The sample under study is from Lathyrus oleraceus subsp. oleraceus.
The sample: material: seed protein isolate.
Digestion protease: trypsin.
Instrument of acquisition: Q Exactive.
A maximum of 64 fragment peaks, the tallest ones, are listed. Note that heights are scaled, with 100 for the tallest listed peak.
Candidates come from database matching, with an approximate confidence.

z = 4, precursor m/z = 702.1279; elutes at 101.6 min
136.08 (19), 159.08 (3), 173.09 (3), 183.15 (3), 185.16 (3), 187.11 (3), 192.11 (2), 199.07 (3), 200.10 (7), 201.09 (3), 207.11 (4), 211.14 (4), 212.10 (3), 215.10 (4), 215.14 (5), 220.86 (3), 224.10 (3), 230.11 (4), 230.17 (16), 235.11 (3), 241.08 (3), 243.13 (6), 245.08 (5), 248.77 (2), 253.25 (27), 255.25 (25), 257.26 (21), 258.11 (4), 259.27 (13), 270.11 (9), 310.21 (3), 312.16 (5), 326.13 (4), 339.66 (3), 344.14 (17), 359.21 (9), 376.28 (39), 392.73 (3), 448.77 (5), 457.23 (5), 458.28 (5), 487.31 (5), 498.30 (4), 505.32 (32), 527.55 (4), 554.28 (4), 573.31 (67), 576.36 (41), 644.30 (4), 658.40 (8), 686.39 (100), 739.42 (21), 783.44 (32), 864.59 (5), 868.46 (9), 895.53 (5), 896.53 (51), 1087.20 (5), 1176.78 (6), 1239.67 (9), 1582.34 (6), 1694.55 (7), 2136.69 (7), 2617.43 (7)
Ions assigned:
- 376.28: y1
- 505.32: y2
- 576.36: y3
- 739.42: y4
- 868.46: y5
- 359.21: b1
- 458.28: b2
- 573.31: b3
- 686.39: b4
- 783.44: b5
- 896.53: b6
- 1239.67: b9
- 487.31: y2-H2O
- 658.40: a4
- 159.08: internal-SA
- 173.09: internal-AE-CO
- 183.15: internal-LP-CO
- 187.11: internal-VD-CO
- 200.10: internal-AQ
- 201.09: internal-AE
- 207.11: internal-YA-CO
- 211.14: internal-LP
- 212.10: internal-SAA-H2O
- 215.10: internal-VD
- 215.14: internal-LE-CO
- 230.11: internal-SAA
- 235.11: internal-YA
- 243.13: internal-LE
- 245.08: internal-ED
- 258.11: internal-QE
- 310.21: internal-PLV
- 326.13: internal-VED-H2O
- 344.14: internal-VED
- 457.23: internal-LVED
- 554.28: internal-PLVED
- 136.08: immonium Y
- 230.17: intact tag
Peptide: [TMT6plex]-EVDLPLVEDVLESAAQEYAEK[TMT6plex] - almost certain
Mods: a TMT 6/10/11-plex tag on the N-terminus and a TMT 6/10/11-plex tag on K21; Chemical formula: C119[13C]8H203N25[15N]2O43; Calculated monoisotopic mass: 2804.4737 Da; Error: +3.1 ppm; Share of listed intensity explained: 75%; Source protein: V-type proton ATPase subunit E1 (KIW84_025396, A0A9D5B8X4); Species: Pisum sativum; Measured neutral mass: 2804.482 Da; Order not fixed by the main ion series: V7-D9, V10-Q16